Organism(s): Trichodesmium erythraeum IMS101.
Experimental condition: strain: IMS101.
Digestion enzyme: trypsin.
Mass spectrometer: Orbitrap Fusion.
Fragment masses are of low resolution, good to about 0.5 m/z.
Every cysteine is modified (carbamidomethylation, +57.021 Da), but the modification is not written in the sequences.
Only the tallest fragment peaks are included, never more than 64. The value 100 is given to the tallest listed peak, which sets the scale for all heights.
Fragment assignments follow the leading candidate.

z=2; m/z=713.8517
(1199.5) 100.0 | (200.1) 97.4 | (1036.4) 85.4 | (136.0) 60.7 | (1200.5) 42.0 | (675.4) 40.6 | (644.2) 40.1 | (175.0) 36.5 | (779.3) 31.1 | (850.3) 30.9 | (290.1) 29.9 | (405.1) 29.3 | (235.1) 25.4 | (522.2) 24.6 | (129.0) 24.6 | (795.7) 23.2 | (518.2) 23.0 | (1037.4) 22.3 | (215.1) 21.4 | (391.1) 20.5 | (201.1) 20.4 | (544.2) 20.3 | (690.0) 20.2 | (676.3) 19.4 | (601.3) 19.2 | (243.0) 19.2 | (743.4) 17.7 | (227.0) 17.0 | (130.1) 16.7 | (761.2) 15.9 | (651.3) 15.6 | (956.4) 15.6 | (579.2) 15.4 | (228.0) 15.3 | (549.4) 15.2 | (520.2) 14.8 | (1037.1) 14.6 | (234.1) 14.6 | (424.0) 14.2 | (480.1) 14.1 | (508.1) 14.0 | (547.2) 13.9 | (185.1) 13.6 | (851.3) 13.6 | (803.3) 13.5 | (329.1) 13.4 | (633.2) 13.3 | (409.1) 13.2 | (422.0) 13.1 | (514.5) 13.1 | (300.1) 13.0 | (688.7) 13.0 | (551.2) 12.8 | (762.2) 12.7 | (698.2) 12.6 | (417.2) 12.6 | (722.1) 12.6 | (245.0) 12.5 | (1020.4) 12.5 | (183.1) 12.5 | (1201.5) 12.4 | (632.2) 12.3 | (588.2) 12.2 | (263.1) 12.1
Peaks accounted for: 136.0 = imm(Y); 175.0 = y1; 200.1 = a2; 228.0 = b2; 391.1 = b3; 409.1 = y3; 522.2 = y4; 651.3 = y5; 779.3 = y6; 850.3 = y7; 851.3 = y7 iso1; 1036.4 = y9; 1199.5 = y10; 1200.5 = y10 iso1
First choice: NLYGEAQEIFSR (secure)
Modified residues: none; Formula: C63H95N17O21; Monoisotopic mass: 1425.6888 Da; Cleavages seen: 8 of 11; Protein's organism: Trichodesmium erythraeum; Precursor neutral mass: 1425.689 Da